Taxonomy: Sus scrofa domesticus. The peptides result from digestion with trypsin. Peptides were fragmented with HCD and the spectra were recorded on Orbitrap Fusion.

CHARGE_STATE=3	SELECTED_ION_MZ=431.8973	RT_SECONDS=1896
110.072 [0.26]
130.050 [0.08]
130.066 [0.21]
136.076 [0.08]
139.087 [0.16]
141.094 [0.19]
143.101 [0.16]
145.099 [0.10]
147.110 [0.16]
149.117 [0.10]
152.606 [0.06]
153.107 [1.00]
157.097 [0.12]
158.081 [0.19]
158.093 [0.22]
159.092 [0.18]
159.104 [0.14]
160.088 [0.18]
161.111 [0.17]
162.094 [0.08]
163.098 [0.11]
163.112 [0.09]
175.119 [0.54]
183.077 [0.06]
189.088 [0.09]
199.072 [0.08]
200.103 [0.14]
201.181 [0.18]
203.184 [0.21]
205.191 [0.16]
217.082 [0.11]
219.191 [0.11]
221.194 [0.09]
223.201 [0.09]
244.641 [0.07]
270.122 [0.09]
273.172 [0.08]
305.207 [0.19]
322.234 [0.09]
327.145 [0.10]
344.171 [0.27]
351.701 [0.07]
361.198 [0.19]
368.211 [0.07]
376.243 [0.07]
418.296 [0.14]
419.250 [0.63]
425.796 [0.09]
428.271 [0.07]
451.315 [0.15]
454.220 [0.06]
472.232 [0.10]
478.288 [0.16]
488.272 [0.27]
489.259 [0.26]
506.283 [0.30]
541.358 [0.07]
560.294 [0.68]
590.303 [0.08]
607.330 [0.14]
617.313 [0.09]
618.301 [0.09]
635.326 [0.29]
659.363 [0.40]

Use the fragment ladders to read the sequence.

Precursor (3+) at m/z 431.8973: neutral mass 1292.670 Da.

The y series is read from the C-terminus and starts from water plus a proton (19.018):
y1 175.119: +156.101 = R
y2 361.198: +186.079 = W
y3 489.259: +128.061 = Q
y4 560.294: +71.035 = A
y5 659.363: +99.069 = V
The gap from the last y ion to the whole peptide (MH+) is 634.31, which corresponds to a gap of unknown composition

b series (read from the N-terminus; start 1.007, a proton):
b1 419.250: +418.243 = N with the terminal +304.21
b2 506.283: +87.033 = S
b3 635.326: +129.043 = E

The peptide that matches is (itraq8)-NSEVAQWR, with a calculated mass of 1292.678 Da.

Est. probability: 0.99
Labelled peaks: 175.119 = y1 | 361.198 = y2 | 489.259 = y3 | 560.294 = y4 | 659.363 = y5 | 419.250 = b1 | 506.283 = b2 | 635.326 = b3 | 158.093 = y1-NH3 | 344.171 = y2-NH3 | 472.232 = y3-NH3 | 488.272 = b2-H2O | 617.313 = b3-H2O | 618.301 = b3-NH3 | 478.288 = a2 | 607.330 = a3 | 189.088 = SE-CO internal | 199.072 = SE-H2O internal | 200.103 = AQ internal | 217.082 = SE internal | 159.092 = immonium W